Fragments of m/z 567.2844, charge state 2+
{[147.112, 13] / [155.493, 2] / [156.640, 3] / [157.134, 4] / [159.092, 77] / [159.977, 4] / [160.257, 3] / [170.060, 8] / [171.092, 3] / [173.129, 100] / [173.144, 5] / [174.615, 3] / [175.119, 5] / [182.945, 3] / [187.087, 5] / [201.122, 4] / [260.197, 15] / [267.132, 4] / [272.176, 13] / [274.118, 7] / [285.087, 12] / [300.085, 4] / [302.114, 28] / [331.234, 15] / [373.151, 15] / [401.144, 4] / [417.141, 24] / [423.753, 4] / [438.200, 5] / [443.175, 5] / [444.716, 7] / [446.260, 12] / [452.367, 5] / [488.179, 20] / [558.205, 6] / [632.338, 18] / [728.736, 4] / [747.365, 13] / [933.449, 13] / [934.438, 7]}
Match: SLWDWDALK
Probability correct: 99%
Calculated mass: 1132.5553 Da; Precursor mass error: -0.9 ppm; Explained intensity: 74%; Cleavages seen: 7 of 8; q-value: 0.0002; Protein's organism: Madurella mycetomatis; Peptide ends: one end was not made by the enzyme; Residues whose order the peaks leave open: S1-L2
What each peak is: y1 147.112, W immonium 159.092, a2 173.129, b2 201.122, y2 260.197, int(WD-CO) 274.118, int(WD) 302.114, y3 331.234, int(WDA) 373.151, int(DWD) 417.141, y4 446.260, int(DWDA) 488.179, y5 632.338, y6 747.365, y7 933.449

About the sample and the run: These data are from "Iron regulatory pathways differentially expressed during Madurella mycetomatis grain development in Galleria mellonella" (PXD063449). Species of origin: Madurella mycetomatis. Sample details: strain: MM55; material: mycelia; treatment: iron limitation; time: 7 days; medium: iron-deplete yeast nitrogen base with glucose and glutamine, pH 6.5; extract: SDS lysate, FASP tryptic digest. Cleaved with trypsin. Fragmentation by HCD; spectra measured on Q Exactive.